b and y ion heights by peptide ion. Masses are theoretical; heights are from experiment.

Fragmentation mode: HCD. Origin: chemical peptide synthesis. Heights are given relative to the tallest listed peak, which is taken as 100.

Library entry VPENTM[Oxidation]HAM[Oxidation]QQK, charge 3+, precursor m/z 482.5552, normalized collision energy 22
197.1284	5	b2
560.7473	8	y9++
621.3025	3	y5
625.2686	32	y10++
673.7950	100	y11++

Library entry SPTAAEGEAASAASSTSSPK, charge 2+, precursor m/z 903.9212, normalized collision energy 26
147.1128	2	y1
185.0921	14	b2
244.1656	29	y2
286.1397	17	b3
331.1976	12	y3
357.1768	41	b4
418.2296	8	y4
428.2140	63	b5
519.2773	8	y5
557.2566	63	b6
606.3093	14	y6
614.2780	17	b7
693.3414	24	y7
725.8364	2	y16++
743.3206	37	b8
761.3550	3	y17++
764.3785	34	y8
811.8788	3	y18++
814.3577	34	b9
835.4156	34	y9
860.4052	17	y19++
885.3948	29	b10
922.4476	75	y10
972.4269	8	b11
993.4847	73	y11
1043.4640	7	b12
1064.5219	81	y12
1114.5011	7	b13
1193.5645	24	y13
1201.5331	2	b14
1250.5859	100	y14
1379.6285	56	y15
1450.6656	39	y16
1521.7028	14	y17
1622.7504	7	y18

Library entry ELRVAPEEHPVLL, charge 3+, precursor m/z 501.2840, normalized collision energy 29
132.1019	48	y1
245.1860	9	y2
399.2350	1	b3
467.2556	2	y8++
498.3035	1	b4
531.2723	47	b9++
569.3406	9	b5
579.7988	20	b10++
629.3329	100	b11++
685.8750	57	b12++
795.4359	4	b7
924.4785	11	b8
933.5040	3	y8
1061.5375	12	b9

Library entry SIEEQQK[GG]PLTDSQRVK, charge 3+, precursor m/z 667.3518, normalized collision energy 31
147.1128	3	y1
201.1234	38	b2
309.1901	3	y5++
330.1660	12	b3
366.7036	1	y6++
402.2823	3	y3
417.2274	5	y7++
459.2086	5	b4
522.2958	29	y9++
530.3409	3	y4
587.2672	3	b5
617.3729	16	y5
643.3647	24	y10++
707.3940	14	y11++
715.3257	3	b6
732.3999	15	y6
771.4233	17	y12++
833.4476	25	y7
835.9446	38	y13++
900.4659	100	y14++
946.5316	5	y8
957.4636	5	b7
1043.5844	66	y9
1285.7223	5	y10

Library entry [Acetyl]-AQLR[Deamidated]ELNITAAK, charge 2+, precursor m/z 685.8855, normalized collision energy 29
147.1128	8	y1
218.1499	12	y2
242.1135	100	b2
289.1870	15	y3
355.1976	29	b3
390.2347	24	y4
503.3188	7	y5
508.7904	2	y9++
512.2827	1	b4
565.3324	5	y10++
617.3617	22	y6
629.3617	1	y11++
641.3253	7	b5
730.4457	29	y7
859.4883	73	y8
981.5364	6	b8
1016.5735	23	y9
1129.6576	12	y10

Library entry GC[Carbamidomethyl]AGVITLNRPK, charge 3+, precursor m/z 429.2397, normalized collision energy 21
218.0594	17	b2
244.1656	1	y2
289.0965	3	b3
364.7243	3	y6++
421.2664	9	y7++
445.1864	2	b5
470.8005	3	y8++
499.3113	29	y9++
514.3096	6	y4
534.8298	100	y10++
627.3937	5	y5
728.4413	9	y6
841.5254	3	y7

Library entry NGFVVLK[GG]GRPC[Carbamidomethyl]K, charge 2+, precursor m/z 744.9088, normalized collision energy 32
147.1128	13	y1
172.0717	21	b2
319.1401	97	b3
404.1962	21	y3
418.2085	38	b4
486.7740	19	y7++
536.3082	16	y8++
585.8424	23	y9++
617.3188	57	y5
659.3766	21	y10++
687.8874	21	y11++
859.4567	65	y6
972.5408	88	y7
1071.6091	100	y8
1085.6215	22	b9
1170.6776	52	y9

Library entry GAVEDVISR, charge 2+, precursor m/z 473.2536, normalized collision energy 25
129.0659	8	b2
175.1190	3	y1
228.1343	27	b3
262.1510	13	y2
357.1768	7	b4
359.6901	2	y6++
375.2350	22	y3
409.2243	42	y7++
444.7429	1	y8++
472.2038	4	b5
474.3035	17	y4
571.2722	5	b6
589.3304	67	y5
684.3563	1	b7
718.3730	100	y6
817.4414	20	y7

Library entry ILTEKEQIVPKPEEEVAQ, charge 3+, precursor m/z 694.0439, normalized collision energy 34
147.0764	100	y1
218.1135	58	y2
227.1754	16	b2
317.1819	1	y3
328.2231	4	b3
421.7346	2	b7++
457.2657	3	b4
585.3607	4	b5
714.4033	7	b6
801.3625	2	y7
812.4330	1	y14++
842.4618	17	b7
882.4749	5	b15++
955.5459	15	b8
1026.5103	5	y9
1054.6143	19	b9
1151.6670	1	b10
1279.7620	1	b11